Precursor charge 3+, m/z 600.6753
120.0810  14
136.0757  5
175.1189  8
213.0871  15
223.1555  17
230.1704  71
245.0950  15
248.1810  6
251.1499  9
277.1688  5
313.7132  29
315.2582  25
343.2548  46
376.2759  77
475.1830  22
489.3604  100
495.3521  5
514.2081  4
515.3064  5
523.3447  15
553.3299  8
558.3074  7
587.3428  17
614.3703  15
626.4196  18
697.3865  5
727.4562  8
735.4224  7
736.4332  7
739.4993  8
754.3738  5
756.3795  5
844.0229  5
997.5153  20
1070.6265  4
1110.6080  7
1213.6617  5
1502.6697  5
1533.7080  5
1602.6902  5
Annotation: 120.0810 is imm(F), 213.0871 is PD internal, 223.1555 is LH-CO internal, 230.1704 is cleaved tag, 245.0950 is PM(+15.99) internal, 251.1499 is LH internal, 313.7132 is y3++, 315.2582 is a1, 343.2548 is b1, 376.2759 is y1, 475.1830 is PDFD internal, 489.3604 is y2, 523.3447 is b3-CH4SO, 587.3428 is b3, 626.4196 is y3, 735.4224 is b5-CH4SO, 739.4993 is y4, 997.5153 is b7-CH4SO, 1110.6080 is b8-CH4SO
Proposed peptide: (+229.16)-IPM(+15.99)PDFDLHLK(+229.16) [0.99]
Precursor mass error: -0.9 ppm; Matched intensity: 81%; Backbone bonds with an ion: 6 of 10; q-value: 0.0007; Protein: Neuroblast differentiation-associated protein AHNAK (AHNAK, Q09666); Residues: 2963-2973; Species: Homo sapiens; Measured neutral mass: 1799.004 Da; Residues whose order the peaks leave open: P2-M3, P4-D7

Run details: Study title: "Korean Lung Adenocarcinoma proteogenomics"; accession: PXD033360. The sample was sourced from Homo sapiens. Recorded for this sample: material: lung tissue; clinical group: never-smoker lung adenocarcinoma without EGFR or ALK alteration; extract: tryptic peptides, high-pH reversed-phase fraction, global proteome; fraction: 12. Proteins were cut into peptides with trypsin. Acquired on Q Exactive with HCD.